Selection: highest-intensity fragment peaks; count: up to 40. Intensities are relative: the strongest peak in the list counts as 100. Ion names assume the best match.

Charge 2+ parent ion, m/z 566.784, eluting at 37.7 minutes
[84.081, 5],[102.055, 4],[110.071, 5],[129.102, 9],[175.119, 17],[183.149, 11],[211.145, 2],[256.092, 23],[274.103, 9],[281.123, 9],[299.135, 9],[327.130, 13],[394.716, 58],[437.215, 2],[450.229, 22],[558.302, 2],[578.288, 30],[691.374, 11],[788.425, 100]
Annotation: a1 (102.055); y1 (175.119); PL-28 internal (183.149); PL internal (211.145); b3-18 (256.092); b3 (274.103); b4-18 (327.130); y7(2+) (394.716); y4 (450.229); y5 (578.288); y6 (691.374); y7 (788.425)
Proposed peptide: EGSAPLQSTSR, probability 0.99
Modifications: none; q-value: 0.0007; Source protein: Acetyl-coenzyme A synthetase 2 (acsA2, Q88DW6); Protein positions: 363-373; Order taken from the database: E1-S3, S8-S10

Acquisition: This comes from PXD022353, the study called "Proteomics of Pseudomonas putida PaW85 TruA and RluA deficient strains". Sampled organism(s): Pseudomonas putida KT2440. The protein sample was treated with trypsin for digestion. Analysis was carried out on LTQ Orbitrap XL.